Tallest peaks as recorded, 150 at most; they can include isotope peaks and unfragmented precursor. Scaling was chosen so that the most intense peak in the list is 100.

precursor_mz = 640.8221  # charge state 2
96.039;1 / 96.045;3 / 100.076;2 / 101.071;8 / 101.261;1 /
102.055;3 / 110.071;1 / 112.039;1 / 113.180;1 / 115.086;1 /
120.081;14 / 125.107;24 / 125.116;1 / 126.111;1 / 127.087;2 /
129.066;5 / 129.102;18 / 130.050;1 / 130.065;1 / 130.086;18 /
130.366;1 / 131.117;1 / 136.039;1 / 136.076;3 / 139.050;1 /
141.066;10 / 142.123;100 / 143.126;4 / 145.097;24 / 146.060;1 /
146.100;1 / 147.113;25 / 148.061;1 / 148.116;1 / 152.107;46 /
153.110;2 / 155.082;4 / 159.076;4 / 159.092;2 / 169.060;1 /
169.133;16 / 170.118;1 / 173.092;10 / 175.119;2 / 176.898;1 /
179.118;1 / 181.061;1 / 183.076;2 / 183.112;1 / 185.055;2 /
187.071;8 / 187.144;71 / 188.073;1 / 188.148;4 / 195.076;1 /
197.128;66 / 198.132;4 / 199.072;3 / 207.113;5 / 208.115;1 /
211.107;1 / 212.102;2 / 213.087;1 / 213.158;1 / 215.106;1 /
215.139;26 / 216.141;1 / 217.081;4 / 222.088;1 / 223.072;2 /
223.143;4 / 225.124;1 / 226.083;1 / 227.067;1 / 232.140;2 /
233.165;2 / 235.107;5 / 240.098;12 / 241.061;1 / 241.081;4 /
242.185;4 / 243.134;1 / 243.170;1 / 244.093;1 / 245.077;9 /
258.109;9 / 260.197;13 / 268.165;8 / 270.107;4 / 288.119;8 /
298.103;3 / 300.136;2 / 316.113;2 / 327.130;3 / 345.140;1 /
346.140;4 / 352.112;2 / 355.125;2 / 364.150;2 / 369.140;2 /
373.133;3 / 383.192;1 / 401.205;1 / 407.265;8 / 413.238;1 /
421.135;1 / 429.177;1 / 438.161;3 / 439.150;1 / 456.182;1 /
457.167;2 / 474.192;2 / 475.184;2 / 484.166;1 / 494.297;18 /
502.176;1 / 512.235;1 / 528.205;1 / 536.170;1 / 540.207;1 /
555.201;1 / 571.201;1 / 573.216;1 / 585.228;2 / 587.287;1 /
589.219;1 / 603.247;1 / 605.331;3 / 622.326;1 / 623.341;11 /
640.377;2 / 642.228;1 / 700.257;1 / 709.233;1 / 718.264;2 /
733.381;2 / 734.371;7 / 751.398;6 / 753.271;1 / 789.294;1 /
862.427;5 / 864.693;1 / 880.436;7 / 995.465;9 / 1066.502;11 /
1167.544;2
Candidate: LTADEQESFLK
Match probability: 0.99
Molecular formula: C56H89N13O21
Calculated monoisotopic mass: 1279.6296 Da
Precursor error: +0.0 ppm
Explained intensity: 63%
Backbone bonds with an ion: 10 of 10
Species: Priestia megaterium
Measured neutral mass: 1279.630 Da
Peak identities: a2+ 187.14; b2-H2O+ 197.13; b2+ 215.14; y1+ 147.11; internal TA-CO 145.10; y1-NH3+ 130.09; y1-H2O+ 129.10; y4+ 494.30; immonium F 120.08; y2+ 260.20; internal EQ-H2O 240.10; y5+ 623.34; y9+ 1066.50; internal TA 173.09; internal EQ 258.11; y8+ 995.47; internal DE 245.08; internal TAD 288.12; internal AD 187.07; b3-H2O+ 268.17; y3+ 407.27; immonium Q 101.07; y7+ 880.44; y6-NH3+ 734.37; y6+ 751.40; internal SF 235.11; y7-H2O+ 862.43; internal SF-CO 207.11; b2-H2O+ iso1 198.13; internal TAD-H2O 270.11; internal AD-CO 159.08; internal ES 217.08; internal ESF-H2O 346.14; a2+ iso1 188.15; internal TA-H2O 155.08; y2-H2O+ 242.19; immonium E 102.06; internal DEQ 373.13; y5-H2O+ 605.33; internal ADE-H2O 298.10; internal QES-H2O 327.13; internal ES-H2O 199.07; y10+ 1167.54; y6-H2O+ 733.38; internal ADE 316.11; internal DEQ-H2O 355.13; internal ESF 364.15; internal QES 345.14; internal DEQE 502.18; b4-H2O+ 383.19; b4+ 401.21; y2-NH3+ 243.17; b2+ iso1 216.14; b5-H2O+ 512.24; internal TA-CO iso1 146.10; internal SF-CO iso1 208.12; internal DE-H2O 227.07; y1+ iso1 148.12; internal AD iso1 188.07

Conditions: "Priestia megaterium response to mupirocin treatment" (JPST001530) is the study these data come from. Species sampled: Priestia megaterium NBRC 15308 = ATCC 14581. Sample details: strain: NBRC 15308 (ATCC 14581). The protease here was trypsin. Acquisition was done on Q Exactive.